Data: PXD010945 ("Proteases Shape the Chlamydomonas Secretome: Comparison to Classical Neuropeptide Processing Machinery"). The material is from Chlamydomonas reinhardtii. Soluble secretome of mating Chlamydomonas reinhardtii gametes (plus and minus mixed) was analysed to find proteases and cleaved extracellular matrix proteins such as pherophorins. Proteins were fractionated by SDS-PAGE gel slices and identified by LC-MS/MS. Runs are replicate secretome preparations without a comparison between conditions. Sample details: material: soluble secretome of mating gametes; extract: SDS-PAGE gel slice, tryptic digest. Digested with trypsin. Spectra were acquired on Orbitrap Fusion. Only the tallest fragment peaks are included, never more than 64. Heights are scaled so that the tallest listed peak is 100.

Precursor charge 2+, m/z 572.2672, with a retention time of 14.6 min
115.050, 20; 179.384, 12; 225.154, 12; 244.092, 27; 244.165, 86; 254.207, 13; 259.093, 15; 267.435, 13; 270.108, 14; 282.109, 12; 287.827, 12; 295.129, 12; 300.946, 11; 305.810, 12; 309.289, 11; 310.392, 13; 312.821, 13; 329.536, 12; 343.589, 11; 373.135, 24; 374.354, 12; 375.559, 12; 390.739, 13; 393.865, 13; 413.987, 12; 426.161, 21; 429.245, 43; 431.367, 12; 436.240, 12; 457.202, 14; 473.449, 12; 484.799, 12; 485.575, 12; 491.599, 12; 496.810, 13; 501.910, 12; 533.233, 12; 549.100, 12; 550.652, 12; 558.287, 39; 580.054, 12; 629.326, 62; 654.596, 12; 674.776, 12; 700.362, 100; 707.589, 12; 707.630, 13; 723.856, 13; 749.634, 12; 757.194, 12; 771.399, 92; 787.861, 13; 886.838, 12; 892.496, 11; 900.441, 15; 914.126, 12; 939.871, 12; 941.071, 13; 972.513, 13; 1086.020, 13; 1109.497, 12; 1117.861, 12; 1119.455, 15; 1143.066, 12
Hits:
1) GGEEAAAEGQPK (confidence 0.99)
PTMs: none | Elemental formula: C46H74N14O20 | Calculated mass: 1142.5204 Da | Precursor error: -0.5 ppm | Intensity explained: 46% | Cleavages seen: 8 of 11 | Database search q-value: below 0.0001 | Measured neutral mass: 1142.520 Da | Order not fixed by the main ion series: G9-Q10, P11-K12
What each peak is: 115.050: b2, 244.092: b3, 244.165: y2, 259.093: int. EE, 373.135: b4, 426.161: b5-H2O, 429.245: y4, 558.287: y5, 629.326: y6, 700.362: y7, 771.399: y8, 900.441: y9